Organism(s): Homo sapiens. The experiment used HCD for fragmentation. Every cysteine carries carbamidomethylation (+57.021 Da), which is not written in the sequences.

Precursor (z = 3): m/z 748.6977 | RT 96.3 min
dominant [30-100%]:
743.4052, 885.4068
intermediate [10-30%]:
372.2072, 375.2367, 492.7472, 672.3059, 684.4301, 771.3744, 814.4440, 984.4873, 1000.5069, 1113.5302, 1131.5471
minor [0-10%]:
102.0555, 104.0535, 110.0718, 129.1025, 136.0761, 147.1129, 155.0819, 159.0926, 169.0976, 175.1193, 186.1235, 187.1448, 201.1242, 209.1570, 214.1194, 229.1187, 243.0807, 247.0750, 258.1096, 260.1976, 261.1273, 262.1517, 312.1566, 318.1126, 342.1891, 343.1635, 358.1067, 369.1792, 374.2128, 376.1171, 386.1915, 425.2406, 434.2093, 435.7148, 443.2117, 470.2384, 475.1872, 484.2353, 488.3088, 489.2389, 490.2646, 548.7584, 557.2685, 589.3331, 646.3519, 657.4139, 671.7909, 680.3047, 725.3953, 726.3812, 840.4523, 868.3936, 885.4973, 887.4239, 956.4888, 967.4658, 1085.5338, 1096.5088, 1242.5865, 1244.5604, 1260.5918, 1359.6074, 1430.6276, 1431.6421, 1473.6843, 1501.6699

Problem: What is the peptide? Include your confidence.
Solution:
* RGQTGGDVNVEMDAAPGVDLSR | very strong, 99%

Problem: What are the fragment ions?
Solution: 102.0555 [imm(E)] | 104.0535 [imm(M)] | 155.0819 [internal PG] | 169.0976 [internal AP] | 175.1193 [y1] | 186.1235 [internal VN-CO] | 201.1242 [internal LS] | 214.1194 [internal VN] | 229.1187 [internal VE] | 247.0750 [internal MD] | 258.1096 [internal DAA] | 262.1517 [y2] | 318.1126 [internal MDA] | 342.1891 [b3] | 343.1635 [internal NVE] | 358.1067 [internal EMD-H2O] | 369.1792 [internal PGVD] | 372.2072 [y7++] | 375.2367 [y3] | 376.1171 [internal EMD] | 386.1915 [b8++] | 434.2093 [b9-H2O++] | 443.2117 [b9++] | 475.1872 [internal VEMD] | 484.2353 [b10-NH3++] | 490.2646 [y4] | 492.7472 [b10++] | 548.7584 [b11-NH3++] | 589.3331 [y5] | 646.3519 [y6] | 671.7909 [b13-NH3++] | 672.3059 [b7] | 680.3047 [b13++] | 725.3953 [y7-H2O] | 726.3812 [y7-NH3] | 743.4052 [y7] | 771.3744 [b8] | 814.4440 [y8] | 868.3936 [b9-NH3] | 956.4888 [a10] | 967.4658 [b10-NH3] | 984.4873 [b10] | 1000.5069 [y10] | 1085.5338 [a11] | 1096.5088 [b11-NH3] | 1113.5302 [b11] | 1131.5471 [y11] | 1242.5865 [y12-H2O] | 1244.5604 [b12] | 1260.5918 [y12] | 1359.6074 [b13] | 1430.6276 [b14] | 1431.6421 [b14 M+1] | 1473.6843 [a15] | 1501.6699 [b15]

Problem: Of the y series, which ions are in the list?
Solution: y1, y2, y3, y4, y5, y6, y7, y8, y10, y11 and y12.

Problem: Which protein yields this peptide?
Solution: Keratin, type I cytoskeletal 16 (KRT16, P08779), residues 263 to 284.

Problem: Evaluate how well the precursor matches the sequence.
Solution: Expected m/z 748.6940; deviation +5.0 ppm.